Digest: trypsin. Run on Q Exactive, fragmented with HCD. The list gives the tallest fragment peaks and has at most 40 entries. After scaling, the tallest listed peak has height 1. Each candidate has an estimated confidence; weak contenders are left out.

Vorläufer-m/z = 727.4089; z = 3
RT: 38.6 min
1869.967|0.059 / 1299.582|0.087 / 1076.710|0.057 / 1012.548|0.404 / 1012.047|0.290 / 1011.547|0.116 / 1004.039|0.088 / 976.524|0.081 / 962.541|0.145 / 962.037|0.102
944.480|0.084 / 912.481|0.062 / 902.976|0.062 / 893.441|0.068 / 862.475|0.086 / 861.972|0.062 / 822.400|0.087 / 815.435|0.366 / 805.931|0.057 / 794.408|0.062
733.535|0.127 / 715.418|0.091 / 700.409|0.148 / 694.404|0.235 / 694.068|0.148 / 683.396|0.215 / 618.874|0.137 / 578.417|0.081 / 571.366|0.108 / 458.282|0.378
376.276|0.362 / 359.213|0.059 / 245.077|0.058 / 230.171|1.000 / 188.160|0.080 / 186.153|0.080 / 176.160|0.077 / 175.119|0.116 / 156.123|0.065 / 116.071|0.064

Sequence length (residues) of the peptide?
The peptide is 11 residues long.

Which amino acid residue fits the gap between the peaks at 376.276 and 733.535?
The gap comes to 357.259. The residue that fits is lysine (K) with a TMT 6/10/11-plex tag, residue mass 357.258.

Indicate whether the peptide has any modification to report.
Yes, this peptide carries a TMT 6/10/11-plex tag on the N-terminus, succinylation on K1, carbamidomethylation on C6, a TMT 6/10/11-plex tag on K10 and a TMT 6/10/11-plex tag on K11.

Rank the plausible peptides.
(tmt)-K(succ)LEDEC(cam)TELK(tmt)K(tmt) (high, 90%)

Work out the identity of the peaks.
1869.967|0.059 ? / 1299.582|0.087 ? / 1076.710|0.057 y5+ / 1012.548|0.404 ? / 1012.047|0.290 ? / 1011.547|0.116 ? / 1004.039|0.088 ? / 976.524|0.081 ? / 962.541|0.145 ? / 962.037|0.102 ?
944.480|0.084 b5+ / 912.481|0.062 ? / 902.976|0.062 b10++ / 893.441|0.068 ? / 862.475|0.086 y10++ M+1 / 861.972|0.062 y10++ / 822.400|0.087 ? / 815.435|0.366 b4+ / 805.931|0.057 ? / 794.408|0.062 ?
733.535|0.127 y2+ / 715.418|0.091 ? / 700.409|0.148 b3+ / 694.404|0.235 ? / 694.068|0.148 ? / 683.396|0.215 y7++ / 618.874|0.137 y6++ / 578.417|0.081 ? / 571.366|0.108 b2+ / 458.282|0.378 b1+
376.276|0.362 y1+ / 359.213|0.059 ? / 245.077|0.058 ? / 230.171|1.000 whole tag / 188.160|0.080 ? / 186.153|0.080 ? / 176.160|0.077 ? / 175.119|0.116 ? / 156.123|0.065 ? / 116.071|0.064 ?

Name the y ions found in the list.
y1, y2, y5, y6, y7 and y10.